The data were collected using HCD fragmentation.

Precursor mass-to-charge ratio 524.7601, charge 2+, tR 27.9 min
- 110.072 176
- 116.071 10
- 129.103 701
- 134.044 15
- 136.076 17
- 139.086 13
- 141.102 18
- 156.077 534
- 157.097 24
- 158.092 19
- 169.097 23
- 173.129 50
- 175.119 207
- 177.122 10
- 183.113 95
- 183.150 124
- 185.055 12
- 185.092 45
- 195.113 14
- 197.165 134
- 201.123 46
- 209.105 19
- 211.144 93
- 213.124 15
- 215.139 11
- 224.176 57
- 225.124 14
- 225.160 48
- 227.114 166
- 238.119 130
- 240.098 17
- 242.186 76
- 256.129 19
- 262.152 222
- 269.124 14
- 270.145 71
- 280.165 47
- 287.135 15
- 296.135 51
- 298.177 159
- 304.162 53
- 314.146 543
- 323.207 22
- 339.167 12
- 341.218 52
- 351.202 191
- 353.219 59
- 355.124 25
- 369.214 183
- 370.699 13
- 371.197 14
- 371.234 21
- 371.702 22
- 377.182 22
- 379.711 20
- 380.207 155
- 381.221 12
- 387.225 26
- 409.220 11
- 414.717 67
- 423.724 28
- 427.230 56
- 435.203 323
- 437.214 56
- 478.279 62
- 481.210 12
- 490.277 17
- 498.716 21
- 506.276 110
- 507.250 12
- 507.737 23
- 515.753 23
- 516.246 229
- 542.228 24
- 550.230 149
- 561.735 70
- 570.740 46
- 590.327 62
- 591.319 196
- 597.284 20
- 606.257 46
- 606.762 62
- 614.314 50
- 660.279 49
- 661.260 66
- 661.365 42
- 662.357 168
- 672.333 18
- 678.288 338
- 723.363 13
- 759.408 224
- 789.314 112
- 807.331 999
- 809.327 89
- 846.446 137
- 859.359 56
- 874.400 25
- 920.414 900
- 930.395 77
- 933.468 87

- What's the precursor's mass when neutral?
  1047.506 Da, the result of (m/z minus 1.00728) times 2.

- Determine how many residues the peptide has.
  Its length is 8 residues.

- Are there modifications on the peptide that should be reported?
  Modifications to report: none.

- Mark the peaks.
  y1 +R = 175.119 | y2 +E = 304.162 | y3 +M = 435.203 | y4 +D = 550.230 | y5 +Q = 678.288 | y6 +E = 807.331 | y7 +L = 920.414 | b2 +KL = 242.186 | b5 +EQD = 614.314 | b7 +ME = 874.400 | y1-17 = 158.092 | y2-17 = 287.135 | y5-18 = 660.279 | y5-17 = 661.260 | y6-18 = 789.314 | b2-18 = 224.176 | b2-17 = 225.160 | b3-18 = 353.219 | b5-17 = 597.284 | precursor-18^2 = 515.753 | precursor-17^2 = 516.246

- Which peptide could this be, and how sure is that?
  KLEQDMER
P(correct): 0.99

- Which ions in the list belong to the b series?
  b2, b5 and b7.

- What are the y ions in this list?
  y1, y2, y3, y4, y5, y6 and y7.

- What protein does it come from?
  Zinc finger CCCH domain-containing protein 15 (ZC3H15, Q8WU90), residues 269 to 276.

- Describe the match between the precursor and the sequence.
  The calculated value is m/z 524.7582, and the resulting error is +3.6 ppm.